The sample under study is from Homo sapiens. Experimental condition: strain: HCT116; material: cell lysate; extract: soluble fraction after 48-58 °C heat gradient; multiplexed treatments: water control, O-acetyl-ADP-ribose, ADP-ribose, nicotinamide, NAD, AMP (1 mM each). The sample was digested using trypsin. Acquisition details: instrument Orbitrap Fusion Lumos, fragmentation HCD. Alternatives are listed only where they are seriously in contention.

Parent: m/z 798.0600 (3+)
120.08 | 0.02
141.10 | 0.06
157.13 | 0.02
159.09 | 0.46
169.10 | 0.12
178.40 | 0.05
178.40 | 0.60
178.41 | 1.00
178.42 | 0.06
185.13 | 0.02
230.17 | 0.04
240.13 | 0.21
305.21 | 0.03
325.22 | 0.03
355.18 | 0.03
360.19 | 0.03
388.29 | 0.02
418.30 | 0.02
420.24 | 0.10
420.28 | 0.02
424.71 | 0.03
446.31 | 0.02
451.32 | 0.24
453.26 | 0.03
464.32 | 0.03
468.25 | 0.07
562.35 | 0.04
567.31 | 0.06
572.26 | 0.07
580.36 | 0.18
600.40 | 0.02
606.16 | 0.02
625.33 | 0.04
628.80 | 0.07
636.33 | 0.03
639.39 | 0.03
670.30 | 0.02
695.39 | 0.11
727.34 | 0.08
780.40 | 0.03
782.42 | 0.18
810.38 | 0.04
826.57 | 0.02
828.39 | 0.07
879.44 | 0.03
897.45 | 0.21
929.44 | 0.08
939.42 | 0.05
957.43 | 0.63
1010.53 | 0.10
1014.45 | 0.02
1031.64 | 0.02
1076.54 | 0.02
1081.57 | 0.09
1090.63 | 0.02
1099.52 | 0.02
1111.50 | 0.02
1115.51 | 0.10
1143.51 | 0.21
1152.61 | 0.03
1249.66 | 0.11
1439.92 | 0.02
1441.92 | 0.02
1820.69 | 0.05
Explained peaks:
451.32  y1
580.36  y2
695.39  y3
782.42  y4
897.45  y5
1010.53  y6
1081.57  y7
1152.61  y8
1249.66  y9
625.33  y9 2+
420.24  b1
567.31  b2
727.34  b3
828.39  b4
957.43  b5
1143.51  b6
562.35  y2-H2O
879.44  y5-H2O
810.38  b4-H2O
939.42  b5-H2O
929.44  a5
1115.51  a6
141.10  internal-PA-CO
157.13  internal-AL-CO
169.10  internal-PA
185.13  internal-AL
240.13  internal-PAA
355.18  internal-WPA
468.25  internal-PAALD
120.08  imm(F)
159.09  imm(W)
305.21  tag ion
Candidates, best first:
1. [TMTpro]-DFC[Carbamidomethyl]TEWPAALDSDEK[TMTpro] (prob. 99%)
Mods: a TMTpro tag on the N-terminus, carbamidomethylation on C3 and a TMTpro tag on K15
Monoisotopic mass: 2391.1550 Da
Error: +1.3 ppm
Bonds covered: 14 of 14
From protein: Small ribosomal subunit protein mS35 (MRPS35, P82673)